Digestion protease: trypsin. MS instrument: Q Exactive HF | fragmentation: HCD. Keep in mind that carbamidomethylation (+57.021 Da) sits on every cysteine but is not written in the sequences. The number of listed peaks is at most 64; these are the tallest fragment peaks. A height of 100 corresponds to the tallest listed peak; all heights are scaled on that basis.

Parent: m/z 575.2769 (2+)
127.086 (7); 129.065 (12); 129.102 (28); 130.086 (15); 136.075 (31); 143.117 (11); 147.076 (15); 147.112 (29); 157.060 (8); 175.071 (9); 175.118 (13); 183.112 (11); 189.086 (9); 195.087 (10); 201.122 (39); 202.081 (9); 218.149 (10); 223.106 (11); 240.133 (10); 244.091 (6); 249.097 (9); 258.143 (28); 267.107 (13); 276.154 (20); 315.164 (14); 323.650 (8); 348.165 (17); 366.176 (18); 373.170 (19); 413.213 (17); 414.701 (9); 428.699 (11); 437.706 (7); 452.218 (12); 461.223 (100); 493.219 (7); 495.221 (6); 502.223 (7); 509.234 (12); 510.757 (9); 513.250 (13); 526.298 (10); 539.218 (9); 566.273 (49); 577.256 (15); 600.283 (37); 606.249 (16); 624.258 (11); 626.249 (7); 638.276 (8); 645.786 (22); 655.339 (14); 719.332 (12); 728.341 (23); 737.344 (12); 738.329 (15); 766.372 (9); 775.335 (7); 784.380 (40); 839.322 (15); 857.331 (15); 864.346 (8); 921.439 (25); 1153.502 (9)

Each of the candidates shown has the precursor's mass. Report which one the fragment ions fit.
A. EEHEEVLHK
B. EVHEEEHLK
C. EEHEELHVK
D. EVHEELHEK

Final answer: D, EVHEELHEK. Ion types: b and y; matched: 3 for A, 11 for B, 3 for C and 15 for D.

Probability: 0.99
Assigned peaks: y1-H2O 129.102; y1-NH3 130.086; y1 147.112; a2 201.122; int. HE-H2O 249.097; y2-H2O 258.143; int. HE 267.107; y2 276.154; b3-H2O 348.165; b3 366.176; y3 413.213; b7-H2O 2+ 428.699; b7 2+ 437.706; y7-H2O 2+ 452.218; y7 2+ 461.223; b8-H2O 2+ 493.219; b4 495.221; b8 2+ 502.223; int. HEEL 509.234; y8 2+ 510.757; y4 526.298; prec-H2O 2+ 566.273; b5-H2O 606.249; b5 624.258; y5 655.339; b6-H2O 719.332; b6 737.344; y6-H2O 766.372; y6 784.380; y7 921.439
Further peaks fit a co-eluting peptide: SEQHGSSSGLSSSYGQHGSGSHQSSGHGR (5+), giving y1 175.118; y5 513.250; b5 539.218; y6 600.283; b6 626.249; y7 728.341; b9 857.331; y12 1153.502